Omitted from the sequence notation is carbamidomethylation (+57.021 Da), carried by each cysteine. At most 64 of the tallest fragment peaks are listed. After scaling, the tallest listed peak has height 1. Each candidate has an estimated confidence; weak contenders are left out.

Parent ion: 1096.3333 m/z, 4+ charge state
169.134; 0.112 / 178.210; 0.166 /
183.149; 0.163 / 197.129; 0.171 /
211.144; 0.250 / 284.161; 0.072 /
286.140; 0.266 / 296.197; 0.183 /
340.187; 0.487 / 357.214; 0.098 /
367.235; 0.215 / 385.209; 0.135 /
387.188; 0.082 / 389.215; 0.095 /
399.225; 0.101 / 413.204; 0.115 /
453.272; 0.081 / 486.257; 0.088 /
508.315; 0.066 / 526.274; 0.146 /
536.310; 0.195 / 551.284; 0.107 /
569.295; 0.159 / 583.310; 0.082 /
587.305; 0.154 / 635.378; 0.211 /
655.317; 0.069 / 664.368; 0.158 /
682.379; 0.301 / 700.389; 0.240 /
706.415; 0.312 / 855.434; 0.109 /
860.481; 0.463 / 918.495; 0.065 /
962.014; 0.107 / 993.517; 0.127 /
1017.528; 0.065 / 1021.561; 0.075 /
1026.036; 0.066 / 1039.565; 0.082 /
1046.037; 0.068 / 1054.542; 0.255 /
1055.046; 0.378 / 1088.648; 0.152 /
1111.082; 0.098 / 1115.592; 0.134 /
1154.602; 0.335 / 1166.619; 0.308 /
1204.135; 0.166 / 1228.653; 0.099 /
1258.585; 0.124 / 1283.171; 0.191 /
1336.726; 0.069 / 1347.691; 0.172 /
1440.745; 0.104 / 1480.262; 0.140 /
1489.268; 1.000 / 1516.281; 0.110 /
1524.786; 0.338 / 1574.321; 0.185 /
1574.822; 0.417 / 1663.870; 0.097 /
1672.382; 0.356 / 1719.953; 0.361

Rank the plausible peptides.
GLDVTTLPLEPVVAPSVESAVSLGESN(deam)NRIGIPTISIEHNQK
Probability correct: 95%
Close rivals: nothing close

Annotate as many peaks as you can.
169.13 [PV-CO internal], 183.15 [LP-CO internal], 197.13 [PV internal], 211.14 [LP internal], 284.16 [PSV internal], 286.14 [b3], 296.20 [PVV internal], 340.19 [PLE internal], 357.21 [a4], 367.24 [PVVA internal], 385.21 [b4], 387.19 [VESA internal], 389.22 [y3], 399.23 [PTIS internal], 413.20 [PSVE internal], 453.27 [LPLE internal], 486.26 [b5], 526.27 [y4], 536.31 [PLEPV internal], 569.30 [b6-H2O], 587.31 [b6], 635.38 [PLEPVV internal], 655.32 [y5], 682.38 [b7-H2O], 700.39 [b7], 855.43 [y7], 860.48 [y15²⁺], 1017.53 [y18-NH3²⁺], 1021.56 [b10-H2O], 1026.04 [y18²⁺], 1039.57 [b10], 1046.04 [y19-NH3²⁺], 1054.54 [y19²⁺], 1055.05 [y19²⁺ isotope], 1111.08 [y20²⁺], 1154.60 [y21²⁺], 1166.62 [y10], 1204.14 [y22²⁺], 1283.17 [y24²⁺], 1336.73 [y12], 1347.69 [y25²⁺], 1440.75 [y27²⁺], 1480.26 [y28-H2O²⁺], 1489.27 [y28²⁺], 1516.28 [y29-NH3²⁺], 1524.79 [y29²⁺], 1574.32 [y30²⁺], 1574.82 [y30²⁺ isotope], 1663.87 [y32-NH3²⁺], 1672.38 [y32²⁺], 1719.95 [y15]

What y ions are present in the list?
y3, y4, y5, y7, y10, y12, y15, y18, y19, y20, y21, y22, y24, y25, y27, y28, y29, y30 and y32.